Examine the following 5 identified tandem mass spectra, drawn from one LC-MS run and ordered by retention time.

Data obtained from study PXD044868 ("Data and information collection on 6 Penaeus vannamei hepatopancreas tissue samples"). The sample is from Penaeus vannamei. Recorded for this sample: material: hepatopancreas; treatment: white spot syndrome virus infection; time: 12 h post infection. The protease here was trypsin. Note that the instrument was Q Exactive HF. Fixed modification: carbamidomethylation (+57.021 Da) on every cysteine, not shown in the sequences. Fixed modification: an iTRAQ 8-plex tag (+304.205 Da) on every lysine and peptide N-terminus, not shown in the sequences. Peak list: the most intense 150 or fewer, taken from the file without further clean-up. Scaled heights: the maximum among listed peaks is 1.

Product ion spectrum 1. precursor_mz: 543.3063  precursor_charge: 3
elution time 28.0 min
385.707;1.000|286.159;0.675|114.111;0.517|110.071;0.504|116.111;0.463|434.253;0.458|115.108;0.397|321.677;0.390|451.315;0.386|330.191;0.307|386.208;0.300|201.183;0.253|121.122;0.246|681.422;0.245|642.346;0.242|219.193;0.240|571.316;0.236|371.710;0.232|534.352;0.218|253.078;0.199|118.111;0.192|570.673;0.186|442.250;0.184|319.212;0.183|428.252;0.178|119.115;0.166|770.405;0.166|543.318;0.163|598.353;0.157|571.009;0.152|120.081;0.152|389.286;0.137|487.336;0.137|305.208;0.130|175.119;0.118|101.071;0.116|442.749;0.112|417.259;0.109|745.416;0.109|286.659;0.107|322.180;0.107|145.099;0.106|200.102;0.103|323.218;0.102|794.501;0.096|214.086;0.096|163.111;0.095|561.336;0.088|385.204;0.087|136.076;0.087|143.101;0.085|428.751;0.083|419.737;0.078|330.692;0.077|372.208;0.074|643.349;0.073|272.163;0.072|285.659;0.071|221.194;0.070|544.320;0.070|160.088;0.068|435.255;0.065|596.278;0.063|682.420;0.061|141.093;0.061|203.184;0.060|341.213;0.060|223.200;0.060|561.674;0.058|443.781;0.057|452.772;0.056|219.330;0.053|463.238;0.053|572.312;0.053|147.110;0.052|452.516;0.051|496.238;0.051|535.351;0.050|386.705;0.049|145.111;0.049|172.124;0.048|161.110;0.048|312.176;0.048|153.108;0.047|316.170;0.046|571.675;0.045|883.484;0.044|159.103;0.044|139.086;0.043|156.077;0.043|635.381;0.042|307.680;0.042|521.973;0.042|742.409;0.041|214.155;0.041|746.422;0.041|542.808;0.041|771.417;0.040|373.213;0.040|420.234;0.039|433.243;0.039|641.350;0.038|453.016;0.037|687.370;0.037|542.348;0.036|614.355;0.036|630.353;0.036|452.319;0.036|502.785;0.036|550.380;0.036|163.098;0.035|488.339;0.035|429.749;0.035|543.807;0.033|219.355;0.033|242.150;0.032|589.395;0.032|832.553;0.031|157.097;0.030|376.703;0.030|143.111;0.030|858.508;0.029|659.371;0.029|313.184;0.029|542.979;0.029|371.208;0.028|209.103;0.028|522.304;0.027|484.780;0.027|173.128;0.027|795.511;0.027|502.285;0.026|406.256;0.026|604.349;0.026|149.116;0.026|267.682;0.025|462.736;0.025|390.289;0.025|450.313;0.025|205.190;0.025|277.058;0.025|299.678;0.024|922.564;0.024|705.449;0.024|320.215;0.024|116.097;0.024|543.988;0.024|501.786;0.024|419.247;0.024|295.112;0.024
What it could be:
1. EHAQIFM[Oxidation]K, 99%
Calculated monoisotopic mass: 1626.9013 Da | Precursor mass error: -2.6 ppm | Intensity explained: 57% | Backbone bonds with an ion: 7 of 7 | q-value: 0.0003 | Neutral mass: 1626.897 Da
Labelled peaks:
immonium Q 101.071
immonium H 110.071
tag reporter 114.111
tag reporter 115.108
tag reporter 116.111
tag reporter 118.111
tag reporter 119.115
tag reporter 121.122
internal AQ 200.102
internal HA 209.103
internal QI-CO 214.155
internal QI 242.150
y2-CH4SO++ 267.682
b2++ 286.159
b2++ M+1 286.659
internal FM[Oxidation] 295.112
y2++ 299.678
whole tag 305.208
internal AQI 313.184
b3++ 321.677
b3++ M+1 322.180
b4-H2O++ 376.703
b4++ 385.707
b4++ M+1 386.208
a1 406.256
b5-H2O++ 433.243
b1 434.253
b1 M+1 435.255
b5++ 442.250
b5++ M+1 442.749
y1 451.315
y1 M+1 452.319
p-CH4SO+++ 521.973
p-CH4SO+++ M+1 522.304
y2-CH4SO 534.352
y2-CH4SO M+1 535.351
b2 571.316
y2 598.353
a3 614.355
b3 642.346
b3 M+1 643.349
y3-CH4SO 681.422
y3-CH4SO M+1 682.420
a4 742.409
y3 745.416
y3 M+1 746.422
b4 770.405
y4-CH4SO 794.501
y4-CH4SO M+1 795.511
y4 858.508
b5 883.484
y5-CH4SO 922.564

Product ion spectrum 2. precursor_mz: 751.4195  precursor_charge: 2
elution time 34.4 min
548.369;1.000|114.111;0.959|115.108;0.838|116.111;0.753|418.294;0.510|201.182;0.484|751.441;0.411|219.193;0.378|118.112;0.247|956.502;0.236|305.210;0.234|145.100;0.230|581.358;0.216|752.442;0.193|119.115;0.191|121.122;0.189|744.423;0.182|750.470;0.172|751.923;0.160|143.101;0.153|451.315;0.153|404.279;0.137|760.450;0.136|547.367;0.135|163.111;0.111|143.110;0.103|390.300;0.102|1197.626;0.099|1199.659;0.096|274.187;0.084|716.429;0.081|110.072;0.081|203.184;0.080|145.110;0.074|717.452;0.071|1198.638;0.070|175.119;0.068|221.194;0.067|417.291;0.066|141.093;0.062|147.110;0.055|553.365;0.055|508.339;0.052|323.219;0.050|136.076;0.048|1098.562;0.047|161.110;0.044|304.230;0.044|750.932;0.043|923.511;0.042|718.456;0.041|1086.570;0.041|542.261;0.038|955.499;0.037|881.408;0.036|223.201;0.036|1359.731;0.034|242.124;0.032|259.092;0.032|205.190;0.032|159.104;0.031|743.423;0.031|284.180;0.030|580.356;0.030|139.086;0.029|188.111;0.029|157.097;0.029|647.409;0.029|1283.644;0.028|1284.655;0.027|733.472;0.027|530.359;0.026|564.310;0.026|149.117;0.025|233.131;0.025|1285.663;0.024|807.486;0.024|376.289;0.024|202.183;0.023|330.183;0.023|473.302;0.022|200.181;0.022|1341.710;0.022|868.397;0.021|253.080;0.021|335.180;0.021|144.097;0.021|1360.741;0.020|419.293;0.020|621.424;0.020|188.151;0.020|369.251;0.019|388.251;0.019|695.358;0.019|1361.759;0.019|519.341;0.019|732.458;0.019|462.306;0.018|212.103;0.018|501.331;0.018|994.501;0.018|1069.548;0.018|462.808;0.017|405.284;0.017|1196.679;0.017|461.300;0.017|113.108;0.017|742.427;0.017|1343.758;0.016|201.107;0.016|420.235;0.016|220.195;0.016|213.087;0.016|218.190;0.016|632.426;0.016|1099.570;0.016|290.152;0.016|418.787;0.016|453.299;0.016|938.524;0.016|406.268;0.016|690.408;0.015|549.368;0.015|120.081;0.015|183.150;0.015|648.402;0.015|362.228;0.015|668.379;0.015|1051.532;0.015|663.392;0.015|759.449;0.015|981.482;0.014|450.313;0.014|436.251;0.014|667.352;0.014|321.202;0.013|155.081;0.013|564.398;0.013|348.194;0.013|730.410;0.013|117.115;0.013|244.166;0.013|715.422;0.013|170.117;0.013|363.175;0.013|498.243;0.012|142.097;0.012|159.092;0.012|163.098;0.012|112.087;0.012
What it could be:
1. VCMGELGK, 90%
Calculated monoisotopic mass: 1500.8254 Da | Precursor mass error: -0.6 ppm | Intensity explained: 34% | Backbone bonds with an ion: 6 of 7 | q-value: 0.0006 | Neutral mass: 1500.824 Da
Labelled peaks:
tag reporter 113.108
tag reporter 114.111
tag reporter 115.108
tag reporter 116.111
tag reporter 117.115
tag reporter 118.112
tag reporter 119.115
tag reporter 121.122
whole tag 305.210
a1 376.289
b1 404.279
b1 M+1 405.284
y1 451.315
y2 508.339
b2 564.310
y3 621.424
a3 667.352
b3 695.358
y4-H2O 732.458
p-H2O++ 742.427
y5 807.486
b5 881.408
y6 938.524
b6 994.501
b7 1051.532
y7 1098.562
y7 M+1 1099.570

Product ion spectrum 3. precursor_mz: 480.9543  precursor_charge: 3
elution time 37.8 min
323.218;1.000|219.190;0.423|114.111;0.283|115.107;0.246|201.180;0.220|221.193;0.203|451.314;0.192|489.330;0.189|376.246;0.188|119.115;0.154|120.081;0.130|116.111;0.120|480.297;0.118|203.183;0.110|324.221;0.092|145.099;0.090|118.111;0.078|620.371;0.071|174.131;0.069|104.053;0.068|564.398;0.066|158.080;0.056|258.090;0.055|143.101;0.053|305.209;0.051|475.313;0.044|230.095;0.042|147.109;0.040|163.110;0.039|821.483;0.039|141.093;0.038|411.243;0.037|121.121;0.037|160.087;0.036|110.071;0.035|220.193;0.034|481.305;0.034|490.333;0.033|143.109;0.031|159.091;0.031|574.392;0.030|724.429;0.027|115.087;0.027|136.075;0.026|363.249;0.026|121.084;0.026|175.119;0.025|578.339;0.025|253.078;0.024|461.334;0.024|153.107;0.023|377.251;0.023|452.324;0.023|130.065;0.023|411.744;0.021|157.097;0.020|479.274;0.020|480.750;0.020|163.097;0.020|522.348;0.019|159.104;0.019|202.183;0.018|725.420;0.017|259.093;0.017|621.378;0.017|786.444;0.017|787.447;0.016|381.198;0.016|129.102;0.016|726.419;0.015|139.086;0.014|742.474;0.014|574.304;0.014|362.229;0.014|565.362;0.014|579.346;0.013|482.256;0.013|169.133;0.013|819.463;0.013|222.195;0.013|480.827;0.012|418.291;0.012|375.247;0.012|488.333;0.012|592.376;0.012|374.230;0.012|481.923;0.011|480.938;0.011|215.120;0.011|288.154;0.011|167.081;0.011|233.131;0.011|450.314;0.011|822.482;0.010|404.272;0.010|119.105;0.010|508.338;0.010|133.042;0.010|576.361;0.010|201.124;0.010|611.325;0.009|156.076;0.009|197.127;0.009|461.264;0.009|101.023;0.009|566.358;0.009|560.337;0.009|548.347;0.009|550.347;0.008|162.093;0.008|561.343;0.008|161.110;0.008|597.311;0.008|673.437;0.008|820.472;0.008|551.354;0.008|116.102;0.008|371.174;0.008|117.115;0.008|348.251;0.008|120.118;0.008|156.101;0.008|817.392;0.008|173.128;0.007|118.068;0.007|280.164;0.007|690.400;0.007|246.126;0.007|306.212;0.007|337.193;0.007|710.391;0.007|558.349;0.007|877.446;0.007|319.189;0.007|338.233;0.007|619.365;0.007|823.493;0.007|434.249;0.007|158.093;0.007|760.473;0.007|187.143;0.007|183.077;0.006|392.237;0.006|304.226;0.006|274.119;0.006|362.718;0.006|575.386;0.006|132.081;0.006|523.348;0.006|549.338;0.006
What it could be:
1. AIMPCIK, 99%
Calculated monoisotopic mass: 1439.8454 Da | Precursor mass error: -3.0 ppm | Intensity explained: 33% | Backbone bonds with an ion: 6 of 6 | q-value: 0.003 | Neutral mass: 1439.841 Da
Labelled peaks:
immonium M 104.053
tag reporter 114.111
tag reporter 115.107
tag reporter 116.102
tag reporter 116.111
tag reporter 117.115
tag reporter 118.111
tag reporter 119.105
tag reporter 119.115
tag reporter 120.118
tag reporter 121.121
immonium C(cam) 133.042
whole tag 305.209
whole tag M+1 306.212
a1 348.251
y3++ 362.718
internal PCI 371.174
b1 376.246
b1 M+1 377.251
y4++ 411.243
y4++ M+1 411.744
y1 451.314
a2 461.334
b2 489.330
b2 M+1 490.333
y2 564.398
a3 592.376
b3 620.371
b3 M+1 621.378
y3 724.429
y4 821.483
y4 M+1 822.482
y4 M+2 823.493
b5 877.446

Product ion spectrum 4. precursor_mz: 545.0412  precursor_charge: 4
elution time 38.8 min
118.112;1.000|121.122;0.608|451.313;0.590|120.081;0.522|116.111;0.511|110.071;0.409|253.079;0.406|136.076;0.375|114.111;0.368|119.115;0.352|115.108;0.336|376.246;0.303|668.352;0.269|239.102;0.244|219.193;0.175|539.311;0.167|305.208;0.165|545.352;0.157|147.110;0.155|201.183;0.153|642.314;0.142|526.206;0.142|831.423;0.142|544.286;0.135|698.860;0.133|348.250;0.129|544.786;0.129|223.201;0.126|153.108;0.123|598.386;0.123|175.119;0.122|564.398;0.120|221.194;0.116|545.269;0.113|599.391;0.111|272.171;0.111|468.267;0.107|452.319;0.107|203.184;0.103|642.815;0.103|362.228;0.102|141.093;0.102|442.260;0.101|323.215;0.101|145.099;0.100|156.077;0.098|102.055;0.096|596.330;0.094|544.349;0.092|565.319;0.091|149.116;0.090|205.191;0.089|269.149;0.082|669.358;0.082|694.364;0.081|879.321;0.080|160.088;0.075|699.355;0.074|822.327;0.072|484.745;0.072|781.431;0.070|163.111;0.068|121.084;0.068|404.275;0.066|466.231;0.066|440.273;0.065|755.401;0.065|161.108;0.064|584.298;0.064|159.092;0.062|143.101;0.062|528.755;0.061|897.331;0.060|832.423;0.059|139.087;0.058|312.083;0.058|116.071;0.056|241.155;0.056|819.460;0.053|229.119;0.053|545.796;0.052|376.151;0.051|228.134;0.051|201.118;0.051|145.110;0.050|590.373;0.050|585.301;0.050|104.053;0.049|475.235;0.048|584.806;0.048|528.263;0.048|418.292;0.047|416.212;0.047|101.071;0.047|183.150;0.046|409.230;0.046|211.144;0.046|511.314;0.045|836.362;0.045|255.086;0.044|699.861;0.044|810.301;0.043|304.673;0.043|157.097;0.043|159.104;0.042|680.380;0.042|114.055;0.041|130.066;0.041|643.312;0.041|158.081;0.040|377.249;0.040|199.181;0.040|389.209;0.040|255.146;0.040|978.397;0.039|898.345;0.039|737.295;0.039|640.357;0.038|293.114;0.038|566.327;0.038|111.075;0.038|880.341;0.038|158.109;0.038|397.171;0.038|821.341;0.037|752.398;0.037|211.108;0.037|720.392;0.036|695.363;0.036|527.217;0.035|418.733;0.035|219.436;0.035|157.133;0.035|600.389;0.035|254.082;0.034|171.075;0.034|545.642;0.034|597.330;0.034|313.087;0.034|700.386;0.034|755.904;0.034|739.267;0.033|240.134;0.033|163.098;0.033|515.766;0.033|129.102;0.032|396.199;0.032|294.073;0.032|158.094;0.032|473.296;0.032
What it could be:
1. AYELIDLSHHEGVHPR, 99%
Calculated monoisotopic mass: 2176.1332 Da | Precursor mass error: +1.1 ppm | Intensity explained: 44% | Backbone bonds with an ion: 13 of 15 | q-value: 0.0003 | Neutral mass: 2176.136 Da
Labelled peaks:
immonium E 102.055
immonium H 110.071
immonium H M+1 111.075
tag reporter 114.111
tag reporter 115.108
tag reporter 116.111
tag reporter 118.112
tag reporter 119.115
tag reporter 121.122
immonium Y 136.076
y1-NH3 158.094
y1 175.119
y2-NH3 255.146
y2 272.171
a1 348.250
b1 376.246
b1 M+1 377.249
y3 409.230
y7++ 416.212
y12+++ 466.231
y8++ 484.745
a2 511.314
y9++ 528.263
b2 539.311
y5 565.319
y5 M+1 566.327
a3 640.357
y11++ 642.314
y11++ M+1 642.815
y11++ M+2 643.312
b3 668.352
b3 M+1 669.358
y6 694.364
y6 M+1 695.363
y12++ 698.860
y12++ M+1 699.355
y12++ M+2 699.861
y13++ 755.401
y13++ M+1 755.904
b4 781.431
y7 831.423
y7 M+1 832.423

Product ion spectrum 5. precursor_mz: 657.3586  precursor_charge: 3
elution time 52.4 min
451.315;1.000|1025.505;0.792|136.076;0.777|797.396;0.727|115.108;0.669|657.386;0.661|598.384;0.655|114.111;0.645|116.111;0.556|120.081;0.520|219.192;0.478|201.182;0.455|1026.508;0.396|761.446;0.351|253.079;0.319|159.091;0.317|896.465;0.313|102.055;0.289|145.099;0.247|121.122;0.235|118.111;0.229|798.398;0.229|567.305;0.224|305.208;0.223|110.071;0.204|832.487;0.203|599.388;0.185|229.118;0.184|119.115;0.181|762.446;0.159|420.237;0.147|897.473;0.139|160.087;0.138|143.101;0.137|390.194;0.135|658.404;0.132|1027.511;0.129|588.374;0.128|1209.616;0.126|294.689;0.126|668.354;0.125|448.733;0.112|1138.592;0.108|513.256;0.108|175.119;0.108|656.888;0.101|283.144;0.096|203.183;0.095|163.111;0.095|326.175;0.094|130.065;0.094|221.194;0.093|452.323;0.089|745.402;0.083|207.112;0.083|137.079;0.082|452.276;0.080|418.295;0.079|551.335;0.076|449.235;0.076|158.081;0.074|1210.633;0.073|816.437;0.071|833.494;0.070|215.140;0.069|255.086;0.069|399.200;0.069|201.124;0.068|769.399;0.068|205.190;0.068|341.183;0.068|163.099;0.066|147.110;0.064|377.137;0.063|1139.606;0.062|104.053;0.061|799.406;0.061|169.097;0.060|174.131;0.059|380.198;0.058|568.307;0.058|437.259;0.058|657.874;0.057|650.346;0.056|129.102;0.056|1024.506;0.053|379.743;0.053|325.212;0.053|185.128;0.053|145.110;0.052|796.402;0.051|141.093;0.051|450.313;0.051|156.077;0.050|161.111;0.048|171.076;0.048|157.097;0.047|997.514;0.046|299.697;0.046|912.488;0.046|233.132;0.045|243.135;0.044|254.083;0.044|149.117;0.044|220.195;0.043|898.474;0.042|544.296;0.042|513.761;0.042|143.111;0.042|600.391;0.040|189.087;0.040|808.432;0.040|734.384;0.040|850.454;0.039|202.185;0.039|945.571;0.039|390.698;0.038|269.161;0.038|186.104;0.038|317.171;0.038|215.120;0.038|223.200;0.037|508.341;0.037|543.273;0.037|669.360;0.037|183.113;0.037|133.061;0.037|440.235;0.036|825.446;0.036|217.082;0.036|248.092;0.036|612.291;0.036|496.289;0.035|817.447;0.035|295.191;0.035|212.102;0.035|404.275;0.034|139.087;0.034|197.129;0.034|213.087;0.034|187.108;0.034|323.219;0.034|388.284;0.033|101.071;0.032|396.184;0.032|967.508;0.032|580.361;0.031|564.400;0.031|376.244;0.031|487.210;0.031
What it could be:
1. FDTEVELAYFK, 99%
Calculated monoisotopic mass: 1969.0658 Da | Precursor mass error: -6.0 ppm | Intensity explained: 54% | Backbone bonds with an ion: 10 of 10 | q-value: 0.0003 | Neutral mass: 1969.054 Da
Labelled peaks:
immonium E 102.055
tag reporter 114.111
tag reporter 115.108
tag reporter 116.111
tag reporter 118.111
tag reporter 119.115
tag reporter 121.122
immonium Y 136.076
immonium Y M+1 137.079
internal LA 185.128
internal DT-CO 189.087
internal EV-CO 201.124
internal EL-CO 215.140
internal DT 217.082
internal EV 229.118
internal EL 243.135
y2++ 299.697
y1 451.315
b1 452.276
y1 M+1 452.323
b2 567.305
b2 M+1 568.307
y2 598.384
y2 M+1 599.388
y2 M+2 600.391
b3-H2O 650.346
b3 668.354
b3 M+1 669.360
y3 761.446
y3 M+1 762.446
a4 769.399
b4 797.396
b4 M+1 798.398
b4 M+2 799.406
y4 832.487
y4 M+1 833.494
b5 896.465
b5 M+1 897.473
b5 M+2 898.474
y5 945.571
a6 997.514
b6 1025.505
b6 M+1 1026.508
b6 M+2 1027.511
b7 1138.592
b7 M+1 1139.606
b8 1209.616